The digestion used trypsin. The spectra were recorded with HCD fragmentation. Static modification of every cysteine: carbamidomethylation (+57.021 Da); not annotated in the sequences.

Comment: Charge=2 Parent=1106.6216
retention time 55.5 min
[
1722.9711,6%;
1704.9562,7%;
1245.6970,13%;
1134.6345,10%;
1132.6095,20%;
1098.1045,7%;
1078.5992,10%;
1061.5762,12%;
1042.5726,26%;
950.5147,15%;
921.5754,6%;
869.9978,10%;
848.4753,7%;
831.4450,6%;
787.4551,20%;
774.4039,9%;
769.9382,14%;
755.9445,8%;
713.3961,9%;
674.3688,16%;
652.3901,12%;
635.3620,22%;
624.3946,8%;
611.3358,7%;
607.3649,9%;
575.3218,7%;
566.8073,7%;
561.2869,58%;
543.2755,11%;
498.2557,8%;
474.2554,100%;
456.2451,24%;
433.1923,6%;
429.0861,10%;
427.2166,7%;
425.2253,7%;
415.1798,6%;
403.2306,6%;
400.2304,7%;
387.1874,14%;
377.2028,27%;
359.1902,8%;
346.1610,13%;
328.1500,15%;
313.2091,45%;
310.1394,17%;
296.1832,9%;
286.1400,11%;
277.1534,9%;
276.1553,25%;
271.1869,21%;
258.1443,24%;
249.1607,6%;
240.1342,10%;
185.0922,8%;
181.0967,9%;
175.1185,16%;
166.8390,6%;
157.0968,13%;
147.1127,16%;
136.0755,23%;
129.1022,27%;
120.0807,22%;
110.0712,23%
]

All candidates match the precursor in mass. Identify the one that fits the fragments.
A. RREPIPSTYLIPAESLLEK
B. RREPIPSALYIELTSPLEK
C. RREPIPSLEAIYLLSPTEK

Option C.

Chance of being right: 0.99
Peaks accounted for: 129.1022 is y(1)-H2O, 136.0755 is Y immonium, 147.1127 is y(1), 157.0968 is PS-CO internal, 185.0922 is PS internal, 249.1607 is IY-CO internal, 258.1443 is y(2)-H2O, 276.1553 is y(2), 277.1534 is IY internal, 286.1400 is SPT internal, 296.1832 is b(2)-NH3, 310.1394 is PTE-H2O internal, 313.2091 is b(2), 328.1500 is PTE internal, 359.1902 is y(3)-H2O, 377.2028 is y(3), 415.1798 is SPTE internal, 425.2253 is b(3)-NH3, 427.2166 is PSLE internal, 456.2451 is y(4)-H2O, 474.2554 is y(4), 498.2557 is PSLEA internal, 543.2755 is y(5)-H2O, 561.2869 is y(5), 566.8073 is b(10)-NH3²⁺, 575.3218 is b(10)²⁺, 611.3358 is PSLEAI internal, 624.3946 is a(5), 635.3620 is b(5)-NH3, 652.3901 is b(5), 674.3688 is y(6), 713.3961 is b(12)²⁺, 769.9382 is b(13)²⁺, 787.4551 is y(7), 869.9978 is b(15)²⁺, 950.5147 is y(8), 1061.5762 is b(9)-NH3, 1078.5992 is b(9), 1098.1045 is p-NH3²⁺, 1132.6095 is b(10)-NH3, 1134.6345 is y(10), 1245.6970 is b(11)-NH3